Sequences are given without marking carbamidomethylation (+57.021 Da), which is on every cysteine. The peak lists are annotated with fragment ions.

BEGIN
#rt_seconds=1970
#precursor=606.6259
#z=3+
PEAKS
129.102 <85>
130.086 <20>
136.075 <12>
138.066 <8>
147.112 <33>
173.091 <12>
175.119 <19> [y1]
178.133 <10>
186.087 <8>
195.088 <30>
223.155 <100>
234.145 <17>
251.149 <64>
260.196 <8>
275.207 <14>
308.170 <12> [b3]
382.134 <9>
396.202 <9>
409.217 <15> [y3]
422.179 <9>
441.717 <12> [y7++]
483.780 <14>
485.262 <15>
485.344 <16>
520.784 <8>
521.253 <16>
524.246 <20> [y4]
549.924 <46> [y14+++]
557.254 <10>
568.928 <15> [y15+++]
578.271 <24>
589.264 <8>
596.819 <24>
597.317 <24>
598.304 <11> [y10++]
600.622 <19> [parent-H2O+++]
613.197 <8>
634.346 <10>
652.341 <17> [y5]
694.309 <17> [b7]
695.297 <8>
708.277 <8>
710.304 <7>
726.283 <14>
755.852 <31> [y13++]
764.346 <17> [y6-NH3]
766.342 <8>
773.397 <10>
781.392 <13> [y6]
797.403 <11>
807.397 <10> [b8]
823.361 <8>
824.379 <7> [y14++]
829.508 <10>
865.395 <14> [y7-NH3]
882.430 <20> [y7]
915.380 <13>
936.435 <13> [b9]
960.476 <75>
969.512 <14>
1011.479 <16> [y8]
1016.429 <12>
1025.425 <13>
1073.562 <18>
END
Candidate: LGHGEEALETEKDFSR (very high, 99%)
Modifications: none
Cleavages seen: 12 of 15
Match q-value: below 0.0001
Protein: RNA helicase aquarius (100116368, A0A7M7ITH5)
Observed mass: 1816.856 Da
Residues whose order the peaks leave open: G4-E6, F14-S15

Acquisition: Sample: Nasonia vitripennis. Digest: trypsin. The mass spectrometer used for acquisition was Q Exactive HF.